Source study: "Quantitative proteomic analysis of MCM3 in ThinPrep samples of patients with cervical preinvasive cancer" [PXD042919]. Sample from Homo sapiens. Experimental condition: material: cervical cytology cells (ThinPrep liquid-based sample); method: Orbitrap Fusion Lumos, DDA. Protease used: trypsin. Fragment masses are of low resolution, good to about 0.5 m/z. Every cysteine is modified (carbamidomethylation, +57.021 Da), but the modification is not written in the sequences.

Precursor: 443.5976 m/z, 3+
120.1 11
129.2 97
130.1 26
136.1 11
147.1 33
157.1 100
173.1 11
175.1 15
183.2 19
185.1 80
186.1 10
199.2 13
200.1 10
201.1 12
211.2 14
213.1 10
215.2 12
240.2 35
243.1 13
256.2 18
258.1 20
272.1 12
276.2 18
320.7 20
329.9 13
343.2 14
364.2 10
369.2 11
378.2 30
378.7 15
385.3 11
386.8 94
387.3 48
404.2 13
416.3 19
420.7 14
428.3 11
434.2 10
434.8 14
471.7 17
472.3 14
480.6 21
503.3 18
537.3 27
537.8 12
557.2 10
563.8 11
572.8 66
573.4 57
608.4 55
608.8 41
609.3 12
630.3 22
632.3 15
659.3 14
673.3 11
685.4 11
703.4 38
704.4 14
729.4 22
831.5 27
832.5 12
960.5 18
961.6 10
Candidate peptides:
1. LAALEKAEVKEK	0.99
PTMs: none
Formula: C59H105N15O19
Error: -0.1 ppm
Explained intensity: 47%
Bond coverage: 11 of 11
From protein: Periplakin (PPL, O60437)
Protein's organism: Homo sapiens
Residues the ladder does not order: none
Annotated peaks:
120.1 11 unassigned
129.2 97 y1-H2O
130.1 26 unassigned
136.1 11 unassigned
147.1 33 y1
157.1 100 a2
173.1 11 unassigned
175.1 15 unassigned
183.2 19 unassigned
185.1 80 b2
186.1 10 unassigned
199.2 13 unassigned
200.1 10 unassigned
201.1 12 unassigned
211.2 14 unassigned
213.1 10 unassigned
215.2 12 unassigned
240.2 35 unassigned
243.1 13 unassigned
256.2 18 b3
258.1 20 y2-H2O
272.1 12 unassigned
276.2 18 y2
320.7 20 unassigned
329.9 13 unassigned
343.2 14 unassigned
364.2 10 unassigned
369.2 11 b4
378.2 30 unassigned
378.7 15 unassigned
385.3 11 unassigned
386.8 94 unassigned
387.3 48 unassigned
404.2 13 y3
416.3 19 y7 2+
420.7 14 unassigned
428.3 11 unassigned
434.2 10 unassigned
434.8 14 unassigned
471.7 17 unassigned
472.3 14 unassigned
480.6 21 unassigned
503.3 18 y4
537.3 27 y9 2+
537.8 12 unassigned
557.2 10 unassigned
563.8 11 unassigned
572.8 66 y10 2+
573.4 57 unassigned
608.4 55 y11 2+
608.8 41 unassigned
609.3 12 unassigned
630.3 22 unassigned
632.3 15 y5
659.3 14 unassigned
673.3 11 unassigned
685.4 11 unassigned
703.4 38 y6
704.4 14 y6 isotope
729.4 22 unassigned
831.5 27 y7
832.5 12 y7 isotope
960.5 18 y8
961.6 10 y8 isotope